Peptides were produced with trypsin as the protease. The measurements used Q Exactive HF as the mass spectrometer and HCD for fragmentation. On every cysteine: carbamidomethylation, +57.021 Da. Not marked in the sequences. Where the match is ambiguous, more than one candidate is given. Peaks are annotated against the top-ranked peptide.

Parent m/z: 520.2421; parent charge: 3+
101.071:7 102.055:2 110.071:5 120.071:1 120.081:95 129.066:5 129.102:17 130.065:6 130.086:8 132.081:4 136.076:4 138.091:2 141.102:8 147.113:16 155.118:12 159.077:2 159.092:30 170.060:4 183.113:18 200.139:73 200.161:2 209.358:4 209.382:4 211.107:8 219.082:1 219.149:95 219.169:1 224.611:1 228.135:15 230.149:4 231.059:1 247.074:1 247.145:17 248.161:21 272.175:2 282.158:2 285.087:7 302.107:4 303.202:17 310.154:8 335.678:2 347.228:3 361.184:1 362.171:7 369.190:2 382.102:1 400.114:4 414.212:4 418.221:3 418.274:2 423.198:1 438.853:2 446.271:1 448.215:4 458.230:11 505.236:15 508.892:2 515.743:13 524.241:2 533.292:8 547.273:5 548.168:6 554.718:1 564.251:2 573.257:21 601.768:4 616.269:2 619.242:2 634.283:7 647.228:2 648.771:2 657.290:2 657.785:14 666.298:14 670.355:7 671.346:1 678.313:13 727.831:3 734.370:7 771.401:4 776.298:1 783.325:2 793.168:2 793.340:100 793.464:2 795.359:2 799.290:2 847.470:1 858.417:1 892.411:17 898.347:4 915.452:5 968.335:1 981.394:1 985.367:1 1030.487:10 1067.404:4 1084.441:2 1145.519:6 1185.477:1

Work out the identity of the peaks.
110.071 -> imm H, 129.102 -> y1-H2O, 130.086 -> y1-NH3, 147.113 -> y1, 159.092 -> imm W, 200.139 -> a2, 211.107 -> b2-NH3, 228.135 -> b2, 230.149 -> y2-H2O, 248.161 -> y2, 335.678 -> y6++, 347.228 -> y3, 414.212 -> b3, 423.198 -> internal HDAV, 458.230 -> y9++, 515.743 -> y10++, 533.292 -> y5, 564.251 -> y11-H2O++, 573.257 -> y11++, 657.290 -> y12-H2O++, 657.785 -> y12-NH3++, 666.298 -> y12++, 670.355 -> y6, 771.401 -> y7, 915.452 -> y9, 1030.487 -> y10, 1145.519 -> y11

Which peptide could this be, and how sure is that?
NLWDDGSTHDAVTK
Confidence: 99%

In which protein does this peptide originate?
PYK10-binding protein 1 (PBP1, O04314), residues 14 to 27; it is shared, with other genes numbering 4.

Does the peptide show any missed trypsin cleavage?
Zero.

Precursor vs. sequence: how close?
-0.9 ppm, based on a calculated m/z of 520.2426.

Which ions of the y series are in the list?
y1, y2, y3, y5, y6, y7, y9, y10, y11 and y12.